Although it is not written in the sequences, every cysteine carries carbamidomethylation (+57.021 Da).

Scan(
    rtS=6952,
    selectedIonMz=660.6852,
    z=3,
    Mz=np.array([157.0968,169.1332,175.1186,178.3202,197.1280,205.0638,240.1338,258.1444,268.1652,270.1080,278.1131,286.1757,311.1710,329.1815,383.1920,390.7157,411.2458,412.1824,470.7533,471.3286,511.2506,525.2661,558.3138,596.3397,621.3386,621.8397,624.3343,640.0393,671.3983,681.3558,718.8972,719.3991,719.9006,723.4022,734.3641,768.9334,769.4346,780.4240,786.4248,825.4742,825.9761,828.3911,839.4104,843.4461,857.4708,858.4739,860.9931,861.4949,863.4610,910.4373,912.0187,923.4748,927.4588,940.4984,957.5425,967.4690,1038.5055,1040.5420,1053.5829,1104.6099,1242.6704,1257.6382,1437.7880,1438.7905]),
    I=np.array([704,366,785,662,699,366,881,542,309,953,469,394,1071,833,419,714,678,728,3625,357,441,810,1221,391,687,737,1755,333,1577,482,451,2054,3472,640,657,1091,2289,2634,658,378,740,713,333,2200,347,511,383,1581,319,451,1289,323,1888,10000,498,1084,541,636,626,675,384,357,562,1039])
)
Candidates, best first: {"VPANEIVGM[+15.9949]LPGDLFVHR": 0.98}
Modified residues: oxidation on M9; Molecular formula: C89H142N24O25S; Monoisotopic mass: 1979.0299 Da; Mass error: +2.0 ppm; Explained intensity: 56%; Observed mass: 1979.034 Da
Peak annotations: 157.0968: internal VG; 169.1332: a2; 175.1186: y1; 197.1280: b2; 205.0638: internal GM[+15.9949]; 268.1652: b3; 270.1080: internal PGD; 383.1920: internal LPGD; 411.2458: y3; 412.1824: internal PANE; 470.7533: y8^2; 511.2506: b5; 525.2661: internal PANEI; 558.3138: y4; 596.3397: a6; 624.3343: b6; 671.3983: y5; 723.4022: b7; 780.4240: b8; 786.4248: y6; 843.4461: y7; 863.4610: b9-64; 910.4373: b9-17; 923.4748: y8-17; 927.4588: b9; 940.4984: y8; 1040.5420: b10; 1053.5829: y9; 1257.6382: y11

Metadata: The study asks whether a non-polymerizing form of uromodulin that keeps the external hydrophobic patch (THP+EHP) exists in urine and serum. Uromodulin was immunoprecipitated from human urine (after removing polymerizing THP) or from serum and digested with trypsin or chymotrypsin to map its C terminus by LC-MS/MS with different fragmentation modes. Sample details: organism: Homo sapiens; method: Orbitrap Fusion Lumos, trypsin digest, EThcD. Digestion: trypsin. Fragmentation method: HCD.